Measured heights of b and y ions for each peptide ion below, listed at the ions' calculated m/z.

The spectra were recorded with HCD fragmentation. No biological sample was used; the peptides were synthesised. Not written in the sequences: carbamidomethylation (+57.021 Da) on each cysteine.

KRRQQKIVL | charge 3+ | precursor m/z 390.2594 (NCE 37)
BEGIN PEAKS
* 132.10 : 19% "y1"
* 221.16 : 2% "b3++"
* 231.17 : 4% "y2"
* 285.19 : 6% "b4++"
* 349.21 : 16% "b5++"
* 413.26 : 100% "b6++"
* 441.30 : 3% "b3"
* 469.80 : 13% "b7++"
* 519.34 : 2% "b8++"
* 569.36 : 3% "b4"
* 697.42 : 8% "b5"
END PEAKS

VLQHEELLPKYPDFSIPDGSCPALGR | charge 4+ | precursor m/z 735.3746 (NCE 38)
BEGIN PEAKS
* 175.12 : 12% "y1"
* 213.16 : 6% "b2"
* 232.14 : 13% "y2"
* 257.16 : 5% "y5++"
* 337.18 : 4% "y6++"
* 341.22 : 5% "b3"
* 345.22 : 8% "y3"
* 416.26 : 9% "y4"
* 478.28 : 12% "b4"
* 513.31 : 100% "y5"
* 515.24 : 59% "y10++"
* 607.32 : 19% "b5"
* 673.35 : 29% "y6"
* 675.87 : 3% "b11++"
* 736.36 : 43% "b6"
* 760.38 : 14% "y7"
* 781.91 : 6% "b13++"
* 817.40 : 86% "y8"
* 849.45 : 75% "b7"
* 932.43 : 56% "y9"
* 962.53 : 72% "b8"
* 1029.48 : 88% "y10"
* 1059.58 : 3% "b9"
* 1061.55 : 2% "b18++"
* 1796.92 : 2% "b15"
END PEAKS

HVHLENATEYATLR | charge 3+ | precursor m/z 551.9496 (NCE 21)
BEGIN PEAKS
* 175.12 : 5% "y1"
* 230.65 : 1% "y4++"
* 237.13 : 4% "b2"
* 244.14 : 2% "b4++"
* 288.20 : 7% "y2"
* 308.66 : 23% "b5++"
* 312.18 : 15% "y5++"
* 365.69 : 47% "b6++"
* 374.19 : 4% "b3"
* 376.70 : 5% "y6++"
* 389.25 : 27% "y3"
* 401.20 : 100% "b7++"
* 427.22 : 19% "y7++"
* 451.73 : 64% "b8++"
* 460.29 : 50% "y4"
* 462.74 : 3% "y8++"
* 487.28 : 4% "b4"
* 516.25 : 83% "b9++"
* 519.76 : 7% "y9++"
* 584.29 : 6% "y10++"
* 597.78 : 27% "b10++"
* 616.32 : 11% "b5"
* 623.35 : 88% "y5"
* 633.30 : 14% "b11++"
* 683.82 : 4% "b12++"
* 709.36 : 2% "y12++"
* 730.36 : 6% "b6"
* 740.36 : 1% "b13++"
* 752.39 : 53% "y6"
* 758.89 : 1% "y13++"
* 801.40 : 17% "b7"
* 853.44 : 36% "y7"
* 902.45 : 5% "b8"
* 924.48 : 5% "y8"
* 1031.49 : 9% "b9"
* 1038.52 : 7% "y9"
* 1167.56 : 1% "y10"
END PEAKS